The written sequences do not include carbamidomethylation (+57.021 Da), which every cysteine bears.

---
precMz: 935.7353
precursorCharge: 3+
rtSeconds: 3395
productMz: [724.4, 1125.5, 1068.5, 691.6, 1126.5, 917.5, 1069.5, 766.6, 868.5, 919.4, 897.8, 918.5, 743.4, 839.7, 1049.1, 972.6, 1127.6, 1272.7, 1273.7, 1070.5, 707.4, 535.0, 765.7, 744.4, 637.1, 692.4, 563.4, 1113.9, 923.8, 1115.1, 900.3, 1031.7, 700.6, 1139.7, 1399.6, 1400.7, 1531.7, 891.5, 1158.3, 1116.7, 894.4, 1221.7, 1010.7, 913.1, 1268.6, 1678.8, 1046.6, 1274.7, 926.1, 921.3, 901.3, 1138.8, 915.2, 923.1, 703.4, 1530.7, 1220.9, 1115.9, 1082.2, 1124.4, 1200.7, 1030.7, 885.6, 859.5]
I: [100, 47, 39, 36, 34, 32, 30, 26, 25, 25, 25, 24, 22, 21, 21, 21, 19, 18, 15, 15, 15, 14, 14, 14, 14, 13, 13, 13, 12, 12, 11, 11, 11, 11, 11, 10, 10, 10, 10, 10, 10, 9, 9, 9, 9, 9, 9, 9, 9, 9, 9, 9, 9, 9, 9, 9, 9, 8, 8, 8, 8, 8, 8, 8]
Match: QM[+15.9949]GEFGGDTPYSIMFGPDICGYSTR selected as M+3
Confidence: 45%
Runners-up: QMGEFGGDTPYSIM[+15.9949]FGPDICGYSTR selected as M+3 (15%)
Neutral mass: 2804.184 Da (M+3 peak)
Fragment ions for the leading candidate:
743.4,y6
1068.5,y9
535.0,y9^2
1125.5,y10
563.4,y10^2
1272.7,y11
637.1,y11^2
1399.6,b13
700.6,b13^2
1530.7,b14
765.7,b14^2
839.7,b15^2
1030.7,b19^2
1220.9,b22^2
1268.6,b12-18
691.6,b13-18^2
1069.5,y9 M+1
1126.5,y10 M+1
1273.7,y11 M+1
1400.7,b13 M+1

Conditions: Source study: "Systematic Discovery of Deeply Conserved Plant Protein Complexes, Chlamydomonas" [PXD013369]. In terms of species, the sample is from Chlamydomonas reinhardtii. The sample: run type: fraction series; material: whole cells; fraction: 50. Proteolysis was carried out with trypsin. Ion dissociation was performed by CID. Expect fragment mass errors of up to 0.5 m/z.